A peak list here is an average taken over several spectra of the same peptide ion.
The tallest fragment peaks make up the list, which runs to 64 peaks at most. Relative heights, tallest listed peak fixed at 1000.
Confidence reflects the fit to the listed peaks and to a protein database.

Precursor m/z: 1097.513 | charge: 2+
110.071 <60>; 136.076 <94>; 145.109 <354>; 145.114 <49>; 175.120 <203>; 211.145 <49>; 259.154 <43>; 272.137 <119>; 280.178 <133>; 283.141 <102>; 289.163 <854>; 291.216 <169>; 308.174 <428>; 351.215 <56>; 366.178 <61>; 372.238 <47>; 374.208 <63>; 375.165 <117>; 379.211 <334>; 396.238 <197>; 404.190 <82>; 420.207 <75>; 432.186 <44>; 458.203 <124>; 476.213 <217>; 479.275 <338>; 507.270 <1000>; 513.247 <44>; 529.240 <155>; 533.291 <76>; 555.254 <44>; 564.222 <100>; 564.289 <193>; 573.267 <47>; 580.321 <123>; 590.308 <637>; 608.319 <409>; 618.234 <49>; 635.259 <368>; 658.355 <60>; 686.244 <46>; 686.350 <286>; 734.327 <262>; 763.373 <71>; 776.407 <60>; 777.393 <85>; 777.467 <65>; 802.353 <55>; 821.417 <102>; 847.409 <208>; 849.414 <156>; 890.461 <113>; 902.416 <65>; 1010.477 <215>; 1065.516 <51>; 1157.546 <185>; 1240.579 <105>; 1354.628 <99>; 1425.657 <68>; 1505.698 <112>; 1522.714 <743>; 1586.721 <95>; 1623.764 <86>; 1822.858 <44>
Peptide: [+144.1021]-YAQTPANM[+15.9949]FYIVAC[+57.0215]DNR
Match confidence: very high, 99%
Mods: an iTRAQ 4-plex tag on the N-terminus, oxidation on M8 and carbamidomethylation on C14; Chemical formula: C93[13C]3H144N25[15N]O29S2; Order not fixed by the main ion series: P5-A6, N7-M8
Assigned peaks: 507.270 (b3); 289.163 (y2); 1522.714 (y13-CH4SO); 590.308 (b4-H2O); 308.174 (b1); 608.319 (b4); 635.259 (y5); 145.109 (cleaved tag); 479.275 (a3); 379.211 (b2); 734.327 (y6); 1010.477 (y8); 847.409 (y7); 175.120 (y1); 1157.546 (y9); 280.178 (a1); 580.321 (a4); 272.137 (y2-NH3); 1240.579 (y10-CH4SO); 283.141 (internal-PAN); 564.222 (y4); 1354.628 (y11-CH4SO); 1586.721 (y13); 136.076 (imm(Y)); 1623.764 (y14-CH4SO); 404.190 (y3); 1425.657 (y12-CH4SO); 776.407 (b6); 351.215 (a2); 1065.516 (p-CH4SO++); 618.234 (y5-NH3); 1822.858 (y16-CH4SO)

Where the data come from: Organism(s): Plasmodium falciparum. How were the ions fragmented? By HCD.